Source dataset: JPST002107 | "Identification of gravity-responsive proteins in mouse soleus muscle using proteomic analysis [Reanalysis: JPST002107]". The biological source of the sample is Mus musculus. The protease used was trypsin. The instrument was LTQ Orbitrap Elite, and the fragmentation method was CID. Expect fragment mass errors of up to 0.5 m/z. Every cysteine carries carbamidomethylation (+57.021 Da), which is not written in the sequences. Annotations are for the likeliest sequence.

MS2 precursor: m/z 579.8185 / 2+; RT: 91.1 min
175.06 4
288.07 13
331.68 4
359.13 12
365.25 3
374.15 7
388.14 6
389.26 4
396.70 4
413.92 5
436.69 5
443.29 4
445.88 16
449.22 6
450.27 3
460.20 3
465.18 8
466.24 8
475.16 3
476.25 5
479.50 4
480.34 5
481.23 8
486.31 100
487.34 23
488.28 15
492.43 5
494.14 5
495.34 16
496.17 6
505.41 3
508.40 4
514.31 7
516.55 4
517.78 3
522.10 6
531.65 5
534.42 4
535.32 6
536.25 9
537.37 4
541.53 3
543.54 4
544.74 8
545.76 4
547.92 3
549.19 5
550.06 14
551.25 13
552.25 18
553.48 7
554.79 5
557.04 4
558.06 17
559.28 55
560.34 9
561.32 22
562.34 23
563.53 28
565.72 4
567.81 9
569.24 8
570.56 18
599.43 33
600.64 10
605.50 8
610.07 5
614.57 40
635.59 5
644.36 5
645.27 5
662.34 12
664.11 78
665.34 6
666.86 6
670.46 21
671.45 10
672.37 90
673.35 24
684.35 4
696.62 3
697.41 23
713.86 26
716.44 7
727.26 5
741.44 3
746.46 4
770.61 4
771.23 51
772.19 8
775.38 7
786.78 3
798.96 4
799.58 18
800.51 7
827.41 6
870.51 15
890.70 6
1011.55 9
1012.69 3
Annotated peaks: none made
Sequence: unassigned
Observed mass: 1157.622 Da